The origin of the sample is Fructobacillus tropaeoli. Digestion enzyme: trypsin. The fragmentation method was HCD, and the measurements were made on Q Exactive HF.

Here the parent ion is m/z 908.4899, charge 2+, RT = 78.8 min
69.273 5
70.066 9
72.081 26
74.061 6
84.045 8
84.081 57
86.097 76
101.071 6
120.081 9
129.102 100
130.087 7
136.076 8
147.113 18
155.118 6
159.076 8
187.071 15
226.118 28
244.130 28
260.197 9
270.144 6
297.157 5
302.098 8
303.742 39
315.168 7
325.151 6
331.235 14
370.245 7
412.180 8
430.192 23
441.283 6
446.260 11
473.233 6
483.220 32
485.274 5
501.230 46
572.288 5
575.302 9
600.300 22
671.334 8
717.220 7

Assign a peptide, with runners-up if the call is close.
1) DADKAVAAVLSSIEDALK | secure

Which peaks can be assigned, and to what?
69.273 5 unknown
70.066 9 unknown
72.081 26 imm. V
74.061 6 unknown
84.045 8 imm. E-H2O
84.081 57 imm. K-NH3
86.097 76 imm. L/I
101.071 6 unknown
120.081 9 unknown
129.102 100 y1-H2O
130.087 7 y1-NH3
136.076 8 unknown
147.113 18 y1
155.118 6 unknown
159.076 8 a2
187.071 15 b2
226.118 28 unknown
244.130 28 int(DK)
260.197 9 y2
270.144 6 unknown
297.157 5 unknown
302.098 8 b3
303.742 39 unknown
315.168 7 int(ADK)
325.151 6 unknown
331.235 14 y3
370.245 7 int(KAVA)
412.180 8 b4-H2O
430.192 23 b4
441.283 6 unknown
446.260 11 y4
473.233 6 a5
483.220 32 b5-H2O
485.274 5 unknown
501.230 46 b5
572.288 5 unknown
575.302 9 y5
600.300 22 b6
671.334 8 b7
717.220 7 unknown

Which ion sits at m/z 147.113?
m/z 147.113 is identified as y1, representing the last residue (K), charge 1+.

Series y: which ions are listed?
y1, y2, y3, y4 and y5.

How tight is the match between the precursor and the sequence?
Error in ppm: +1.5 (calculated m/z 908.4886).